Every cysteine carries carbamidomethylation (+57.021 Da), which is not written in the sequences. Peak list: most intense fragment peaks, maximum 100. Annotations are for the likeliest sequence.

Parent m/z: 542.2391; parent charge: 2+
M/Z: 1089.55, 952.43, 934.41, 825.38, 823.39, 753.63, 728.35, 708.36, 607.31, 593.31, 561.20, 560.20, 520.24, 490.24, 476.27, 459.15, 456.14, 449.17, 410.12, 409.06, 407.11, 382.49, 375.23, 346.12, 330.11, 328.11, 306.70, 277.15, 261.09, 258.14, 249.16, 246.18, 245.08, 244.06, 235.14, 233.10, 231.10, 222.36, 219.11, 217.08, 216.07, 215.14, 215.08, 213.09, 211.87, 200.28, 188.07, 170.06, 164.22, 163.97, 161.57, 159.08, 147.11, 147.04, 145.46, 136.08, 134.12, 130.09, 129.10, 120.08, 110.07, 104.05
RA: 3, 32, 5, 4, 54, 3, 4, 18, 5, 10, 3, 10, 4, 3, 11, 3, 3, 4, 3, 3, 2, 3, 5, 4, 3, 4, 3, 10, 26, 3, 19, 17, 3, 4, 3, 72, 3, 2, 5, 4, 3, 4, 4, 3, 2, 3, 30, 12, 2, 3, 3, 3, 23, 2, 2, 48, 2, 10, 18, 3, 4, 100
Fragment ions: 147.11 -> y1 +K, 246.18 -> y2 +V, 375.23 -> y3 +E, 476.27 -> y4 +T, 607.31 -> y5 +M, 708.36 -> y6 +T, 823.39 -> y7 +D, 952.43 -> y8 +E, 261.09 -> b2 +ME, 129.10 -> y1-H2O, 130.09 -> y1-NH3, 934.41 -> y8-H2O, 459.15 -> b4-H2O, 233.10 -> a2, 213.09 -> int TE-H2O, 217.08 -> int DT, 231.10 -> int TE, 245.08 -> int ED, 328.11 -> int EDT-H2O, 346.12 -> int EDT, 449.17 -> int DTMT, 104.05 -> immonium M
Ranked matches:
#1 MEDTMTEVK (prob. 0.99)
Modified residues: none; Precursor error: +1.2 ppm; Share of listed intensity explained: 64%; Bonds covered: 8 of 8; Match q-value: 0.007; Source protein: Apolipoprotein E (Apoe, P08226); Position in protein: 74-82; Cleavage: one end was not made by the enzyme; Stretches of unproven order: none

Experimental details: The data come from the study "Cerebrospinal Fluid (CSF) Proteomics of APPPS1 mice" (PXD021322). Species sampled: Mus musculus. The sample: material: cerebrospinal fluid; time: adult. Enzyme used for proteolysis: trypsin. Fragmentation by HCD; spectra measured on Q Exactive.